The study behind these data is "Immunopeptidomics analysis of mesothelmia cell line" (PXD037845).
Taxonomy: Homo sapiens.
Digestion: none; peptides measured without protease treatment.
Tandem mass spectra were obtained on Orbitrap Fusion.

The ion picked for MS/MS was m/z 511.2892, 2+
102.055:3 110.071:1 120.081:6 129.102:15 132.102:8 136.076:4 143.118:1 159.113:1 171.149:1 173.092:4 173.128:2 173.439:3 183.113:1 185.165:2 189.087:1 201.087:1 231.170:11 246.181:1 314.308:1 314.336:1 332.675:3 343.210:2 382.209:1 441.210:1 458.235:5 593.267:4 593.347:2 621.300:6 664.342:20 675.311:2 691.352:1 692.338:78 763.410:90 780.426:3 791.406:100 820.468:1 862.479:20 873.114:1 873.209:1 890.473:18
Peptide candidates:
  VSRDYAVVL (prob. 99%)
Formula: C46H76N12O14 | Monoisotopic mass: 1020.5604 Da | Matched intensity: 85% | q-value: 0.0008 | Organism: Homo sapiens | Order not shown by the fragments: V1-R3
Interpreted peaks:
791.41	b7
763.41	a7
692.34	b6
862.48	a8
664.34	a6
890.47	b8
231.17	y2
132.10	y1
621.30	b5
458.24	b4
136.08	immonium Y
675.31	b6-NH3
343.21	b3
159.11	a2
441.21	b4-NH3